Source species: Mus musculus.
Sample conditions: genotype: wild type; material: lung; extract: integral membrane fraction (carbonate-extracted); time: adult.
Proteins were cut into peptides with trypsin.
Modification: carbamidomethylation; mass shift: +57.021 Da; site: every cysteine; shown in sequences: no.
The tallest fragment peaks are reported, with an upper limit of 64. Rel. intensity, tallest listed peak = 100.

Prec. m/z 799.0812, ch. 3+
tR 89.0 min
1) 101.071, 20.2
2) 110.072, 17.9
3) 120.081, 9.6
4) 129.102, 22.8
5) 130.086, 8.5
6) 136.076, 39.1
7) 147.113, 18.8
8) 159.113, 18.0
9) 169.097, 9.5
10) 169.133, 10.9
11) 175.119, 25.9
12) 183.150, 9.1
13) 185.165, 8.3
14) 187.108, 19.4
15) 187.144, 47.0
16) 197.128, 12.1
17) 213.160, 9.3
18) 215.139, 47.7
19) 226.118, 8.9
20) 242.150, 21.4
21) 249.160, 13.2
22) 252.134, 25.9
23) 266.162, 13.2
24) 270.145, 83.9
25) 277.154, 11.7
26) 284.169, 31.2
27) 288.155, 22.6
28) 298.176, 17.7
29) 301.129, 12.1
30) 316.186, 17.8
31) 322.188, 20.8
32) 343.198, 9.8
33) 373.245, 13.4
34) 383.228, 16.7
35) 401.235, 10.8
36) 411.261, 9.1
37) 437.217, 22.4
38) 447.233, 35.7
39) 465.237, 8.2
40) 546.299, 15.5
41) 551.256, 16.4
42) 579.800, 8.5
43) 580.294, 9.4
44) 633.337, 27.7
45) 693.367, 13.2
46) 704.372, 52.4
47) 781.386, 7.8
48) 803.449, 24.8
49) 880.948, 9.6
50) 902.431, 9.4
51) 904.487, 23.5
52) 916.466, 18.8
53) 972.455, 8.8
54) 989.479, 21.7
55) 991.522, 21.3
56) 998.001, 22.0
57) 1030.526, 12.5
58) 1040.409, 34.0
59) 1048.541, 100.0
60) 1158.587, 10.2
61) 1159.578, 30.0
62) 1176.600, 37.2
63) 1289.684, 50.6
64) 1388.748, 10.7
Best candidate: VSTLYANNGSVLQGSTVASVYHK
Confidence: 0.99
Modifications: none
Elemental formula: C105H167N29O35
Monoisotopic mass: 2394.2179 Da
Error: +1.6 ppm
Cleavages seen: 18 of 22
Protein match: Serum paraoxonase/lactonase 3 (Pon3, Q62087)
Residues: 316-338
Peak assignments:
- y1, 147.11
- y2, 284.17
- y3, 447.23
- y4, 546.30
- y5, 633.34
- y6, 704.37
- y7, 803.45
- y8, 904.49
- y9, 991.52
- y10, 1048.54
- y11, 1176.60
- y12, 1289.68
- y13, 1388.75
- y17²⁺, 880.95
- y18²⁺, 916.47
- y19²⁺, 998.00
- b2, 187.11
- b3, 288.16
- b4, 401.24
- y1-H2O, 129.10
- y1-NH3, 130.09
- y2-H2O, 266.16
- y10-H2O, 1030.53
- y11-H2O, 1158.59
- y11-NH3, 1159.58
- y11-H2O²⁺, 579.80
- y11-NH3²⁺, 580.29
- b2-H2O, 169.10
- b3-H2O, 270.15
- b4-H2O, 383.23
- b9-H2O, 902.43
- b10-H2O, 989.48
- a2, 159.11
- a4, 373.25
- internal VL-CO, 185.17
- internal TL-CO, 187.14
- internal TL-H2O, 197.13
- internal VL, 213.16
- internal TL, 215.14
- internal LQ, 242.15
- internal LY-CO, 249.16
- internal LY, 277.15
- internal YH, 301.13
- internal STLY, 465.24
- immonium Q, 101.07
- immonium H, 110.07
- immonium Y, 136.08